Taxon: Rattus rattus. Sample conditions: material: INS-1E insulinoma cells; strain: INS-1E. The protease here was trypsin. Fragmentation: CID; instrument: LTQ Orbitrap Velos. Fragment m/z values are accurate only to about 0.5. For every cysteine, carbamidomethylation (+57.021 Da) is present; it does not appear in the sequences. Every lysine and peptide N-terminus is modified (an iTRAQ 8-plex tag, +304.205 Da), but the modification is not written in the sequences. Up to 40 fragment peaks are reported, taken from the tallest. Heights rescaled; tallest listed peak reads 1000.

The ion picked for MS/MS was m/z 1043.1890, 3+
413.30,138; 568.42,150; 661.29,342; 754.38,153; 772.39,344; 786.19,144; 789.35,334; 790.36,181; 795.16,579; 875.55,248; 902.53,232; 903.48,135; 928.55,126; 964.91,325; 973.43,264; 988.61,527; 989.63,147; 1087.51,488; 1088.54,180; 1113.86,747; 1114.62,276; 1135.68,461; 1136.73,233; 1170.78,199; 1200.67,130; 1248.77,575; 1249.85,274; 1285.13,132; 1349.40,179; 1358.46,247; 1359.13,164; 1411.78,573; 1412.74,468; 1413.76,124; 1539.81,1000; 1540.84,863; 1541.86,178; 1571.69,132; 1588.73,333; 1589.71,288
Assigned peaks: y3 +CPH 413.30, y5 +TM[Oxidation] 661.29, y6 +Q 789.35, y7 +I 902.53, y8 +A 973.43, y9 +N 1087.51, y10 +L 1200.67, y13 +PQY 1588.73, y13++ 795.16, b5 875.55, b6 +L 988.61, b7 +F 1135.68, b7++ 568.42, b8 +L 1248.77, b9 +Y 1411.78, b10 +Q 1539.81, b13++ +PQY 964.91, b16++ +LNA 1113.86, b19++ +IQT 1285.13, b20++ +M[Oxidation] 1358.46, y13-NH3 1571.69, b20-H2O++ 1349.40, y6 isotope 790.36, y7 isotope 903.48, b6 isotope 989.63, y9 isotope 1088.54, b7 isotope 1136.73, b8 isotope 1249.85, b9 isotope 1412.74, b10 isotope 1540.84, y13 isotope 1589.71
Candidate peptides:
1. DNIIDLFLYQPQYLNAIQTM[Oxidation]CPH, 95%
Chemical formula: C134[13C]7H215N34[15N]O41S2
Monoisotopic mass: 3126.5461 Da
Mass error: -0.3 ppm
Intensity explained: 86%
Precursor neutral mass: 3126.545 Da
Peptide ends: one end was not made by the enzyme
Residues the ladder does not order: D1-D5, P11-Y13, C21-H23